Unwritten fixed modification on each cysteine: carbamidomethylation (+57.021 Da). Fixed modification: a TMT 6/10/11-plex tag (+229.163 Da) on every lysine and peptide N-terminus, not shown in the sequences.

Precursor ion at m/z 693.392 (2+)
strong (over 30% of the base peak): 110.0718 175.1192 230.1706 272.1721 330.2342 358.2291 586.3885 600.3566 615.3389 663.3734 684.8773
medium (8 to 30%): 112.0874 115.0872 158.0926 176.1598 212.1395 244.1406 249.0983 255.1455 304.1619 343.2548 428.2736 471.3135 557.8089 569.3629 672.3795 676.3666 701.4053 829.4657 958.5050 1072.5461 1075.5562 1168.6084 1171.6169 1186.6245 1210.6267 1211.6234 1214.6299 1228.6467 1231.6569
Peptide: QIETQERPR 0.99
Elemental formula: C55[13C]4H101N18[15N]O19; Calculated monoisotopic mass: 1384.7626 Da; Cleavages seen: 8 of 8; Source protein: Spectrin beta chain, erythrocytic (Sptb, P15508); Position in protein: 1916-1924; Residues whose order the peaks leave open: none
Explained peaks:
175.1192 y1 +R
272.1721 y2 +P
428.2736 y3 +R
358.2291 b1 +Q
471.3135 b2 +I
600.3566 b3 +E
701.4053 b4 +T
829.4657 b5 +Q
958.5050 b6 +E
557.8089 b7^2 +R
158.0926 y1-NH3
255.1455 y2-NH3
330.2342 a1
684.8773 precursor-NH3^2
112.0874 Imm-R-NH3
230.1706 intact tag

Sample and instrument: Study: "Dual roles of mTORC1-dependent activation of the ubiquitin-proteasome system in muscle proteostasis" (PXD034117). The origin of the sample is Mus musculus. Experimental condition: material: skeletal muscle. Protease for the digest: trypsin. What were the spectra measured on? Q Exactive HF.